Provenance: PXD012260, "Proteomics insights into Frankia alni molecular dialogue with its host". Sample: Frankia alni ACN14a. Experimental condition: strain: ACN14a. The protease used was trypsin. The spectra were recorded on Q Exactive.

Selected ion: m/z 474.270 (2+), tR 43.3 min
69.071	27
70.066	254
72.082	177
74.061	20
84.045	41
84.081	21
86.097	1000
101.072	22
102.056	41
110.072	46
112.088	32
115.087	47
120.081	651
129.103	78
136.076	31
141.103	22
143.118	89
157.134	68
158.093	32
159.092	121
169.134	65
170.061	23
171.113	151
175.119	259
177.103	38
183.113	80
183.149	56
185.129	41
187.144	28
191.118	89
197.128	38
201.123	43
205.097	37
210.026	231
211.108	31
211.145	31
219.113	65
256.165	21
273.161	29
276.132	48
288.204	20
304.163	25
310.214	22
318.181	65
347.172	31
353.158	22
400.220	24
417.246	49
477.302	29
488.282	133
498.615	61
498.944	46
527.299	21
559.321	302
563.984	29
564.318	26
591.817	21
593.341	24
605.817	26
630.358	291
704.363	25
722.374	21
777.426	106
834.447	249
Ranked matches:
  IGFAAALER - about even
  LGFAAAIER - about even
Peak annotations (first sequence): 84.045 -> imm E-H2O, 86.097 -> imm L/I, 102.056 -> imm E, 112.088 -> imm R-NH3, 120.081 -> imm F, 143.118 -> a2, 157.134 -> int AL-CO, 158.093 -> y1-NH3, 171.113 -> b2, 175.119 -> y1, 177.103 -> int GF-CO, 185.129 -> int AL, 191.118 -> int FA-CO, 205.097 -> int GF, 219.113 -> int FA, 256.165 -> int AAL, 276.132 -> int GFA, 304.163 -> y2, 318.181 -> b3, 347.172 -> int GFAA, 400.220 -> y3-NH3, 417.246 -> y3, 488.282 -> y4, 559.321 -> y5, 630.358 -> y6, 777.426 -> y7, 834.447 -> y8